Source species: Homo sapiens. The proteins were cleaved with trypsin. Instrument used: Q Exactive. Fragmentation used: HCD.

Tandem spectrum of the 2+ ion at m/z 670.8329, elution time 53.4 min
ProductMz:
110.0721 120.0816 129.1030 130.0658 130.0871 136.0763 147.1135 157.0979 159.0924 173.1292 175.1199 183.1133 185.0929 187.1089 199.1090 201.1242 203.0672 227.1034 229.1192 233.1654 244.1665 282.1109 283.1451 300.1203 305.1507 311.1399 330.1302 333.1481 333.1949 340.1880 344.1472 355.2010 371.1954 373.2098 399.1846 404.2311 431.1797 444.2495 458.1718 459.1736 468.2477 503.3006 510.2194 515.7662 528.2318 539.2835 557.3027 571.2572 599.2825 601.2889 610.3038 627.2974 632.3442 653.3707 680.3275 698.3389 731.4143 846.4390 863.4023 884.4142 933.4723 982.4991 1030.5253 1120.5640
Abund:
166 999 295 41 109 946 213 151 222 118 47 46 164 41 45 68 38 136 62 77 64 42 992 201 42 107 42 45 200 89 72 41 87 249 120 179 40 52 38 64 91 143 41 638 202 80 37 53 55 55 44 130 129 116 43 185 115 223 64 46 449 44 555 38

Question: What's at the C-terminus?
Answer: Lysine, K.

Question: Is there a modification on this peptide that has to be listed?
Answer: No reportable modification.

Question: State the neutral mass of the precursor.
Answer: (m/z − 1.00728) × 2 = 1339.651 Da.

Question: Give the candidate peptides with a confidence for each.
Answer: FYPSDVEVAWK (99%)

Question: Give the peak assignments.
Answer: immonium F (120.0816) | a2 (283.1451) | immonium Y (136.0763) | y9^2+ (515.7662) | y9 (1030.5253) | y8 (933.4723) | y1-H2O (129.1030) | y7 (846.4390) | immonium W (159.0924) | y1 (147.1135) | internal-PSDVE (528.2318) | internal-PSD (300.1203) | y2 (333.1949) | y3 (404.2311) | internal-PS (185.0929) | internal-PS-CO (157.0979) | y4 (503.3006) | internal-PSDVEV (627.2974) | y5 (632.3442) | y6 (731.4143) | y1-NH3 (130.0871) | b2 (311.1399) | internal-DVE (344.1472) | internal-VE-CO (201.1242) | internal-VE (229.1192) | internal-PSD-H2O (282.1109) | internal-SDVE (431.1797) | internal-SD (203.0672)

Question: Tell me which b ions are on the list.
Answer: b2.

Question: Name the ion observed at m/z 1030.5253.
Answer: The peak at m/z 1030.5253 is the ion y9, which here means the last 9 residues (PSDVEVAWK), charge 1+.